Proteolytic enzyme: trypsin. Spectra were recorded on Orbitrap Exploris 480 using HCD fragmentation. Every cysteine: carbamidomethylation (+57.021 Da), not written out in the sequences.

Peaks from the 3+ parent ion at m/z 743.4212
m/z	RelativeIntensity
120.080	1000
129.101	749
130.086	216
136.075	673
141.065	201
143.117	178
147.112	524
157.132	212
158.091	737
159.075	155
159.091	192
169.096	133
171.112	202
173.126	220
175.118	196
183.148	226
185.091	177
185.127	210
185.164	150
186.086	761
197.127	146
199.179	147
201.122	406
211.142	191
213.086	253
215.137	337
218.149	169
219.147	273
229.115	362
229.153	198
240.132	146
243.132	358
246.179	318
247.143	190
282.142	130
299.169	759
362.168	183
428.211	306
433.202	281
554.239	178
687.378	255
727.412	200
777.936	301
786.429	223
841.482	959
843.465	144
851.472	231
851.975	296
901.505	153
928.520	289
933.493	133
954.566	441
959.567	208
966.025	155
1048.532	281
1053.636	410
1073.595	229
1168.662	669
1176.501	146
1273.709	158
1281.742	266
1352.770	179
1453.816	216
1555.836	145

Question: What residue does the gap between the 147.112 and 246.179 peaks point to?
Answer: That is a gap of 99.067, so it matches valine (V) (residue mass 99.068).

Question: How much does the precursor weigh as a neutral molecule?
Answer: 2227.242 Da. Working: subtract the proton mass 1.00728 from the m/z, then multiply by 3.

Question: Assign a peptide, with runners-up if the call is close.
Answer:
  NALEVFTTALN[+0.9840]NVRPLVEVK: 0.85

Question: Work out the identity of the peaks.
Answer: 120.080 is F immonium; 129.101 is y1-H2O; 130.086 is y1-NH3; 147.112 is y1; 158.091 is a2; 186.086 is b2; 229.153 is y2-NH3; 246.179 is y2; 282.142 is b3-NH3; 299.169 is b3; 428.211 is b4; 727.412 is y13^2+; 777.936 is y14^2+; 851.472 is y15^2+; 851.975 is y15^2+ M+1; 1053.636 is y9; 1168.662 is y10; 1281.742 is y11; 1352.770 is y12; 1453.816 is y13

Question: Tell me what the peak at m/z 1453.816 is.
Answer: Peak m/z 1453.816 -> y13: the last 13 residues (TALNNVRPLVEVK), charge 1+.

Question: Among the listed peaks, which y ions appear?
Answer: y1, y2, y9, y10, y11, y12, y13, y14 and y15.

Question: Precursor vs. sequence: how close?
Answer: The computed m/z is 743.4144; the error is therefore +9.2 ppm.